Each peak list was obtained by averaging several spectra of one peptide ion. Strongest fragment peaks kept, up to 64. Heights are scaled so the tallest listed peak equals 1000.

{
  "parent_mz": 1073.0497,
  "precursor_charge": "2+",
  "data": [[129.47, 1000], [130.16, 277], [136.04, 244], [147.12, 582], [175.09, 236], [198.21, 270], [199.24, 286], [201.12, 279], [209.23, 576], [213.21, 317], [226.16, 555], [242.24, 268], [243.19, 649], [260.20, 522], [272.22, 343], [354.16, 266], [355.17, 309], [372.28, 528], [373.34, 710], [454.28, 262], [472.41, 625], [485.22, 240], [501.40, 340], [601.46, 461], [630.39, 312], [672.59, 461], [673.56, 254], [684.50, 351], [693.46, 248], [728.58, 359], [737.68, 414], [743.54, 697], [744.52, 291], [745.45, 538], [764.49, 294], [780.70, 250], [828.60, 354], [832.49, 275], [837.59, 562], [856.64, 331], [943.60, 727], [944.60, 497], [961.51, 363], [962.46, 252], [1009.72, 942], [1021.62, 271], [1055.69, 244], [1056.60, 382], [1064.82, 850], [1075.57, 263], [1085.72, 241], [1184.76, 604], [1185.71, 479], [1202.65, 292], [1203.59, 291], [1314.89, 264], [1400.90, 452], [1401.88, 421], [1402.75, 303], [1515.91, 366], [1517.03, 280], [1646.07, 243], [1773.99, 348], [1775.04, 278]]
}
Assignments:
147.12	y1
260.20	y2
373.34	y3
472.41	y4
601.46	y5
672.59	y6
743.54	y7
856.64	y8
943.60	y9
1184.76	y11
1400.90	y13
1515.91	y14
1773.99	y16
243.19	b2
372.28	b3
501.40	b4
630.39	b5
745.45	b6
832.49	b7
961.51	b8
1202.65	b10
837.59	b15²⁺
130.16	y1-NH3
242.24	y2-H2O
226.16	b2-NH3
354.16	b3-H2O
673.56	y6 13C
744.52	y7 13C
944.60	y9 13C
962.46	b8 13C
1185.71	y11 13C
1401.88	y13 13C
1517.03	y14 13C
1775.04	y16 13C
Best hit: NKEEEDSELQSLAAEVLLK
Reliability: 0.99
Molecular formula: C91H153N23O36
Theoretical neutral mass: 2144.0849 Da
Intensity explained: 58%
Cleavages seen: 16 of 18
Order not shown by the fragments: N1-K2, L9-Q10

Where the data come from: Sample species: Zea mays. Fragmentation technique: HCD. The fragment scans are low resolution (about ±0.5 m/z).